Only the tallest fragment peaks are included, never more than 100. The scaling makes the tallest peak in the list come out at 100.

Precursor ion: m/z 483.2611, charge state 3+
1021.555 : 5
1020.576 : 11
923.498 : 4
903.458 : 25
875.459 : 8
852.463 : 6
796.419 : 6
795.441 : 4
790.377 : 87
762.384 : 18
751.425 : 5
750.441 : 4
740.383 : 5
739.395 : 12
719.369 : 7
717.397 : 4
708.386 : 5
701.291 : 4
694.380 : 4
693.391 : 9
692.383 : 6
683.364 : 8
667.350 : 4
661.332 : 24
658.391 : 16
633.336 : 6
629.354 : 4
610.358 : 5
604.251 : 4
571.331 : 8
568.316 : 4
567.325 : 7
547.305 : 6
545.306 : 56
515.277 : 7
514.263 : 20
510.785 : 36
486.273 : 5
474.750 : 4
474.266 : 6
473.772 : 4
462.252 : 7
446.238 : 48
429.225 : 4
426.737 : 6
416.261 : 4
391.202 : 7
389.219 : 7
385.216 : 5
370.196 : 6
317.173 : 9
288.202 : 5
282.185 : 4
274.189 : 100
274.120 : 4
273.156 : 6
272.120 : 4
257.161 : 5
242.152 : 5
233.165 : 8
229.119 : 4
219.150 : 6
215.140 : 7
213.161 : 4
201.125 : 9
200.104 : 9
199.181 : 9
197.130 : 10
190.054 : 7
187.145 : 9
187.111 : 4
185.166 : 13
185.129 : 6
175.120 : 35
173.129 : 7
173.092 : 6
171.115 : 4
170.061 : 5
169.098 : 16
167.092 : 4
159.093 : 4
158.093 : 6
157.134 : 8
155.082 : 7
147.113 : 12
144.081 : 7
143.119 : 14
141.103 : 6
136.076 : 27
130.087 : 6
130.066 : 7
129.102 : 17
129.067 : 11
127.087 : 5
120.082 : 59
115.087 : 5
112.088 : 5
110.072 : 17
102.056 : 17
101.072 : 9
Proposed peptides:
1) LRDEFEIVGDVR, near certain
Modified residues: none; Theoretical neutral mass: 1446.7467 Da; Backbone bonds with an ion: 9 of 11; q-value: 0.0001; Precursor neutral mass: 1446.761 Da; Residues the ladder does not order: L1-D3
Ions assigned: 175.120 = y1; 274.189 = y2; 389.219 = y3; 446.238 = y4; 545.306 = y5; 273.156 = y5++; 658.391 = y6; 385.216 = b3; 514.263 = b4; 661.332 = b5; 790.377 = b6; 903.458 = b7; 158.093 = y1-NH3; 257.161 = y2-NH3; 127.087 = b2-NH3++; 486.273 = a4; 633.336 = a5; 762.384 = a6; 185.166 = internal IV-CO; 213.161 = internal IV; 102.056 = imm E; 112.088 = imm R-NH3; 120.082 = imm F

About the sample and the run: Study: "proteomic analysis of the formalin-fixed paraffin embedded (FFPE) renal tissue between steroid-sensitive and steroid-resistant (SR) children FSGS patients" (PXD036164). Species of origin: Homo sapiens. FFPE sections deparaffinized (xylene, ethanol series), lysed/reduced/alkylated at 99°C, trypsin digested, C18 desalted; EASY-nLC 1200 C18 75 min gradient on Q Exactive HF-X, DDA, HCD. Peptides were generated by digestion with trypsin. Fragmentation method: HCD.